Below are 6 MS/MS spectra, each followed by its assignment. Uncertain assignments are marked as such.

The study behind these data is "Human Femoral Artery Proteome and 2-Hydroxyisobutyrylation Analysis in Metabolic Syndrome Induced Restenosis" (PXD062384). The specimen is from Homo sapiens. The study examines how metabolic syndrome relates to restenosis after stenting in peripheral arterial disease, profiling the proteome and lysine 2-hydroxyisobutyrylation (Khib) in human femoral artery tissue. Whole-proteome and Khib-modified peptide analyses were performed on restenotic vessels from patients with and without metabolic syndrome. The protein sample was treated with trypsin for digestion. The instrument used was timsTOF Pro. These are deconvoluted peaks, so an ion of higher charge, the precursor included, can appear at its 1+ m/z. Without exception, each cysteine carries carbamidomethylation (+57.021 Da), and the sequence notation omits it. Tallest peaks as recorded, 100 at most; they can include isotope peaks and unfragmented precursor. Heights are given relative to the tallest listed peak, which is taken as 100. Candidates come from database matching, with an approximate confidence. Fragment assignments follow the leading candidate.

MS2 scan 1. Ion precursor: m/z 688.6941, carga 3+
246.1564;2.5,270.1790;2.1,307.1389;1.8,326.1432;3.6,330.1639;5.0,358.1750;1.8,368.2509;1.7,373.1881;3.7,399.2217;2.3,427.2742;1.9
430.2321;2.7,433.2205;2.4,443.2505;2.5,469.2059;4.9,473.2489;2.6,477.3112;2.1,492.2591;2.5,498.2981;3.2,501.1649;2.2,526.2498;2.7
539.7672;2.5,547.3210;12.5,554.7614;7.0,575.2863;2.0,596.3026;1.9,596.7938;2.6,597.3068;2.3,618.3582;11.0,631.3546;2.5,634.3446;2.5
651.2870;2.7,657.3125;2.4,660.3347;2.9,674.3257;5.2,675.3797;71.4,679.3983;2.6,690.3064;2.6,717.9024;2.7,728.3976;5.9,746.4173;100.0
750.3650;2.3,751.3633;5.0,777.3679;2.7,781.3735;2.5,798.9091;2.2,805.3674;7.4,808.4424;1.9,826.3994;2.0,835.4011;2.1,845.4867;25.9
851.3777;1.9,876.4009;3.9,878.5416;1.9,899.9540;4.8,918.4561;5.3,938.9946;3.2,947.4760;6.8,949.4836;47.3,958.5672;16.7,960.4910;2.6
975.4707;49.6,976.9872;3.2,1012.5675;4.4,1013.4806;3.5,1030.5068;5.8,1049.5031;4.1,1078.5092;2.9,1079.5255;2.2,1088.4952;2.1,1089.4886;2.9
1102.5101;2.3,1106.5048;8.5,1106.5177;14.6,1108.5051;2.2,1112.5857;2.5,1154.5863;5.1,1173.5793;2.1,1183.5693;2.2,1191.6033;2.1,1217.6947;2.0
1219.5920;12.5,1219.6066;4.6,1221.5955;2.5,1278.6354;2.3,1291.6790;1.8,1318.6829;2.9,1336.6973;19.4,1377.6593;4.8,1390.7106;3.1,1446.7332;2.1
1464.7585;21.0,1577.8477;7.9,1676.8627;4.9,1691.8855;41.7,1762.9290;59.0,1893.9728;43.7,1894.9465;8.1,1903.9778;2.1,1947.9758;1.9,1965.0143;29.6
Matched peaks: none
What it could be: unassigned

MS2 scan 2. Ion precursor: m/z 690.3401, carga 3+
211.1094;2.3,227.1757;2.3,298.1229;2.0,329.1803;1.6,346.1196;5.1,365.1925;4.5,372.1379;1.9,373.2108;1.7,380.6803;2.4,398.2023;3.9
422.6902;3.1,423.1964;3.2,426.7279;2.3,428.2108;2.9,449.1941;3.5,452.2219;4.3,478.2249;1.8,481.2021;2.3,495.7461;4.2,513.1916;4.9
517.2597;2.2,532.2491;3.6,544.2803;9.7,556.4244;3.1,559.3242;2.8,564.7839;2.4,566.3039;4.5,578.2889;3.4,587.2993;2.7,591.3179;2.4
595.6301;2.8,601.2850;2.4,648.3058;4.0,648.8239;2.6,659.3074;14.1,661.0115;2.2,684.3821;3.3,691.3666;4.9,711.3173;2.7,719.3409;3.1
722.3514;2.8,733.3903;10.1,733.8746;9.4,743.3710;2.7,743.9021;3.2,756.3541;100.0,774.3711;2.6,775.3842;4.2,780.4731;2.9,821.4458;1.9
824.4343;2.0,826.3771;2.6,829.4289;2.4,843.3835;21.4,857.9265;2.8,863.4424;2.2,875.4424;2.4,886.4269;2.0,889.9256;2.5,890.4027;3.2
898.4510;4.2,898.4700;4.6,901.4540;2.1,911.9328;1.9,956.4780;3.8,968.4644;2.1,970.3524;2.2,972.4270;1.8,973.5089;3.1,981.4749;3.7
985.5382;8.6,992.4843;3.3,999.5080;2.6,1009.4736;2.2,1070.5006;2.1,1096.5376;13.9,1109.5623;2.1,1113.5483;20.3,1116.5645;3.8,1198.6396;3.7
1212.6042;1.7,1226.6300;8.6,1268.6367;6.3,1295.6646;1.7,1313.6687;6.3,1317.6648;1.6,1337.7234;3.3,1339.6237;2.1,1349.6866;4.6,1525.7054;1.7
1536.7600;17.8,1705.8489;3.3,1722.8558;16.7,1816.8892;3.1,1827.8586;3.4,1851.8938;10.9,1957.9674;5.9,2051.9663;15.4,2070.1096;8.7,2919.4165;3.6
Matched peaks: none
What it could be: no confident match

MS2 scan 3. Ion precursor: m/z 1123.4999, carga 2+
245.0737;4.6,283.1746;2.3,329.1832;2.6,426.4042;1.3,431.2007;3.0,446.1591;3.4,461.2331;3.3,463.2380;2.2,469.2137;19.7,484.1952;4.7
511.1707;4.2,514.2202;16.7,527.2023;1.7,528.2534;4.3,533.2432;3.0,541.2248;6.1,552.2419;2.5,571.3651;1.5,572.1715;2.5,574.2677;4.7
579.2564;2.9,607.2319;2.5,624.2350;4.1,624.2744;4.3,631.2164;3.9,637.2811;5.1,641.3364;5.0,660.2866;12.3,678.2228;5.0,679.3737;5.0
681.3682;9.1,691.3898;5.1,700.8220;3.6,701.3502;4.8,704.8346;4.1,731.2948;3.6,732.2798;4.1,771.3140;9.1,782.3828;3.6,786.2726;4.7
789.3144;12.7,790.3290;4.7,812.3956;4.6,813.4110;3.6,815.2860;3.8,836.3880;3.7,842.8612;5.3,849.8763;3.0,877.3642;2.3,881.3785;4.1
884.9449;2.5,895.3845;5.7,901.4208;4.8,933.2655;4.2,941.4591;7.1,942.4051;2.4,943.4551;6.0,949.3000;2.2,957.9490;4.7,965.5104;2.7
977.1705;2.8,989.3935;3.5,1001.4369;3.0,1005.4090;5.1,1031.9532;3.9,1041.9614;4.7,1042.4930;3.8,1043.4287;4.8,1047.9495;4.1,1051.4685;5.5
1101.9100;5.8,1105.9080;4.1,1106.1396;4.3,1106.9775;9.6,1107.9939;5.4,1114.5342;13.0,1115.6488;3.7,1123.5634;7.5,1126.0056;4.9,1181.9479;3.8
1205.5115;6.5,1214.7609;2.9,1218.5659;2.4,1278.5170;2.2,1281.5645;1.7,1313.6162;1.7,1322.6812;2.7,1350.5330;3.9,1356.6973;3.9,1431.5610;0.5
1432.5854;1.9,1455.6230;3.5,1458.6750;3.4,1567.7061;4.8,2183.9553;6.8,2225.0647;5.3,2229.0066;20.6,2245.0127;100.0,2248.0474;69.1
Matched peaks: b3 (329.1832), y4 (469.2137), b5-NH3 (514.2202), b6 (660.2866), y6 (681.3682), b7-H2O (771.3140), b7 (789.3144), y7 (812.3956), y15-NH3(2+) (849.8763), y8 (941.4591), b9 (1005.4090), b19-NH3(2+) (1041.9614), y9 (1042.4930)
What it could be:
1. TNISDEESEQATEMLVHNAQ, very likely

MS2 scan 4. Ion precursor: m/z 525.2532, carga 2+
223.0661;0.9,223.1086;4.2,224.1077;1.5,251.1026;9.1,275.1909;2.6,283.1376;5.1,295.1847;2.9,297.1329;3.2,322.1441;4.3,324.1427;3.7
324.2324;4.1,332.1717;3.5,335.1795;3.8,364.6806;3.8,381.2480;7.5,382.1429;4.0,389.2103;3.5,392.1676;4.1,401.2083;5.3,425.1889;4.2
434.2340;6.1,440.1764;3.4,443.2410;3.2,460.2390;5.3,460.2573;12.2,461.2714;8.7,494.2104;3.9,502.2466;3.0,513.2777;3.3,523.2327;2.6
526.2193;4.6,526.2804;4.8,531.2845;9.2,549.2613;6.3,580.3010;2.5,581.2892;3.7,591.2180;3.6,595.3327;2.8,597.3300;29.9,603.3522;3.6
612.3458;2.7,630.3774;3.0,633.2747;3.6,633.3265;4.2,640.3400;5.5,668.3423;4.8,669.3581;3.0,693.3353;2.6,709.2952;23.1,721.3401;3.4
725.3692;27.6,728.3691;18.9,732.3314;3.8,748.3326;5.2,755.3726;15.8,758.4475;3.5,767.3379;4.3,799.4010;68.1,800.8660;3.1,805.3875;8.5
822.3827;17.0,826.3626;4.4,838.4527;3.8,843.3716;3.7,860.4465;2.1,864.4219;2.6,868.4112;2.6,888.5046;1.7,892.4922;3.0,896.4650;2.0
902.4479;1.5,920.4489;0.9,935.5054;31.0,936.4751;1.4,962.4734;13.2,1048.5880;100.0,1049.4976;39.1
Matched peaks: a2 (223.1086), b2 (251.1026), b3 (322.1441), y5(2+) (364.6806), y3-NH3 (443.2410), y4-NH3 (580.3010), y4 (597.3300), y5 (728.3691), y6 (799.4010), y7 (962.4734), precursor (1049.4976)
What it could be:
1. SYAMHWVR, very likely

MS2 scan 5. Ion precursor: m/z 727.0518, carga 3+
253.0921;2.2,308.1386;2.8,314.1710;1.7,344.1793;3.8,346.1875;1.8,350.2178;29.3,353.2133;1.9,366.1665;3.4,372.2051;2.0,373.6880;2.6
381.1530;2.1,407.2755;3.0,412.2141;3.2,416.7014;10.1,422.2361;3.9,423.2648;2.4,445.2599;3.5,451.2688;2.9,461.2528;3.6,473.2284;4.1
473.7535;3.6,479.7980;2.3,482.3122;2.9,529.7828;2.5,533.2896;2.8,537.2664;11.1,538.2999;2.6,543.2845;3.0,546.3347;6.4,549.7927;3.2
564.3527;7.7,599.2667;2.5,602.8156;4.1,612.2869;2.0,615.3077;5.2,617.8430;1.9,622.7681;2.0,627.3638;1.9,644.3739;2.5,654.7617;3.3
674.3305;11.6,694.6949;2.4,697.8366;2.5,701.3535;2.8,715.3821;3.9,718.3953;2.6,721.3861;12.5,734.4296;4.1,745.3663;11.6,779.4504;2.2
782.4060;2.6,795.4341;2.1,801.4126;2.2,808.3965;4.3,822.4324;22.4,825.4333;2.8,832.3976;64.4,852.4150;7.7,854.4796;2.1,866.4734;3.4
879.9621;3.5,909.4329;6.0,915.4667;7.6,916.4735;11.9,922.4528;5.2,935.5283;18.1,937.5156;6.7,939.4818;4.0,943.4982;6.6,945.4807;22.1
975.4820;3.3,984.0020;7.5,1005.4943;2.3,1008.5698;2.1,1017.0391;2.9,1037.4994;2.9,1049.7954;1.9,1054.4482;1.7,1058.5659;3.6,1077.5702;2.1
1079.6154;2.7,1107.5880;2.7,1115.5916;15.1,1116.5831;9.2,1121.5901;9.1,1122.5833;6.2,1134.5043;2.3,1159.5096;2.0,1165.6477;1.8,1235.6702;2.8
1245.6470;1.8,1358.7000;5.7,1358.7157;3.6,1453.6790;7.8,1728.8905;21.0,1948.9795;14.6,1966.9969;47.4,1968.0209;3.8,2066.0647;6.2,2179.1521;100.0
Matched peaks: int HD (253.0921), b3 (350.2178), int HDQ (381.1530), y7(2+) (416.7014), y3 (422.2361), b4 (451.2688), int TIEE (473.2284), y9(2+) (529.7828), y4 (537.2664), b5-H2O (546.3347), y10-NH3(2+) (549.7927), b5 (564.3527), b11(2+) (617.8430), y5 (674.3305), precursor-NH3(3+) (721.3861), y6 (745.3663), y14(2+) (808.3965), b7 (822.4324), y7 (832.3976), y16(2+) (915.4667), b8 (935.5283), b17(2+) (943.4982), y8 (945.4807), y17-NH3(2+) (975.4820), y17(2+) (984.0020), b18(2+) (1017.0391), y9 (1058.5659), y10 (1115.5916), b10 (1121.5901), y15 (1728.8905), y17-H2O (1948.9795), y17 (1966.9969), y18 (2066.0647), precursor (2179.1521)
What it could be:
1. IVHTIEEIEGLISAHDQFK, near certain

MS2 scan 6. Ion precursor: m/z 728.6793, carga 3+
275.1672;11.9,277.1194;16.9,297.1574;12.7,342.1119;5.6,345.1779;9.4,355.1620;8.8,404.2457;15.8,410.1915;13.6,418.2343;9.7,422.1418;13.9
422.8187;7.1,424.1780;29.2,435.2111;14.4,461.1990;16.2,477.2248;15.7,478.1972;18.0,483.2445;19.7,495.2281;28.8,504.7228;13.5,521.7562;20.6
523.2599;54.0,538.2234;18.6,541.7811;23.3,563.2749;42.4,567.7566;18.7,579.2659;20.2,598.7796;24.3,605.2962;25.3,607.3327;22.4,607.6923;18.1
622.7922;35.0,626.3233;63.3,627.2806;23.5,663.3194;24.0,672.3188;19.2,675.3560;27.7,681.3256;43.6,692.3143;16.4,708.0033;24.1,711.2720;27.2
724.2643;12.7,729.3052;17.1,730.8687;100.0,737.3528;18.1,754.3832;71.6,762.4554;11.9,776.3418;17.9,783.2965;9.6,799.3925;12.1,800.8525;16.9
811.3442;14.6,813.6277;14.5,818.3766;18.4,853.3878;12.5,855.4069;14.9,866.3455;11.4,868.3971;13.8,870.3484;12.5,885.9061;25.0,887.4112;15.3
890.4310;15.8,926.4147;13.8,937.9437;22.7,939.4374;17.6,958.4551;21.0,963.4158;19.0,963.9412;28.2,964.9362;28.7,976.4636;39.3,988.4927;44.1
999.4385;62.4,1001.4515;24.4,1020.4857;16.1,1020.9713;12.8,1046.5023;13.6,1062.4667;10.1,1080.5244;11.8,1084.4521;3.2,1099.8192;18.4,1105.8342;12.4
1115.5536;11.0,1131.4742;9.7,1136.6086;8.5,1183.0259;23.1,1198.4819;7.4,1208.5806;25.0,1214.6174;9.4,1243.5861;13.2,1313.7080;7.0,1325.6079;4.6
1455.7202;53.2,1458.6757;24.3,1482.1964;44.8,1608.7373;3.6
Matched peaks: b4 (345.1779), int SFQN(+0.98) (478.1972), y10(2+) (523.2599), b12(2+) (598.7796), y6 (626.3233), b7-NH3 (672.3188), y7-NH3 (737.3528), y7 (754.3832), b9-H2O (887.4112), b10-H2O (958.4551), y18(2+) (963.9412), b10 (976.4636), y9 (988.4927), y19(2+) (1020.4857), y11 (1208.5806)
What it could be:
1. GSLSTDKDTAYGSFQN(+0.98)GHGIK, likely